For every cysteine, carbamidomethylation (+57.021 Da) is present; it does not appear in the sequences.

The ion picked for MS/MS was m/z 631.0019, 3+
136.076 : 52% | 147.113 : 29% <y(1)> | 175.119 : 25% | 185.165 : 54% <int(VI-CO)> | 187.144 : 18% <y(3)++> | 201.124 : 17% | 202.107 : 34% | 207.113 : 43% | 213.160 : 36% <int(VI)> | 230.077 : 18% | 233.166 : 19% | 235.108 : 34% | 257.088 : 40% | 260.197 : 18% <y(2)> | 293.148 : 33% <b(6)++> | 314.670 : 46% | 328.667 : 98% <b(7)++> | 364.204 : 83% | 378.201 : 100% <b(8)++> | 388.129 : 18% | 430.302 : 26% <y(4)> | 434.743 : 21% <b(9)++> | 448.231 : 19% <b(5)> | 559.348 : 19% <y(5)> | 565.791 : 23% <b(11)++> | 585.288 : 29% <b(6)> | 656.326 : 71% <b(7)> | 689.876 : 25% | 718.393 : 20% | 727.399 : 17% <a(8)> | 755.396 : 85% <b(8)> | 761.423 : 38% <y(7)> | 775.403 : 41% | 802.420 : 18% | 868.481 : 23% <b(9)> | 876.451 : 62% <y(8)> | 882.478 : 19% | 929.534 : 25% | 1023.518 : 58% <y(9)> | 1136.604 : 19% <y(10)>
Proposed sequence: GGPHVHAVIFDMAEGLIK 99%
Modified residues: none; Error: +0.9 ppm; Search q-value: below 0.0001; Protein: carbonic anhydrase (Esi_0368_0022, D8LLJ1); Neutral mass: 1889.984 Da; Order taken from the database: G1-V5, M12-A13

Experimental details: Sample species: Ectocarpus siliculosus. Conditions of this sample: strain: Ec32; material: histones from isolated nuclei; extract: acid-extracted histones, SDS-PAGE gel band, protease digest. Proteins were digested with trypsin. The spectra come from Q Exactive HF-X, and fragmentation was by HCD.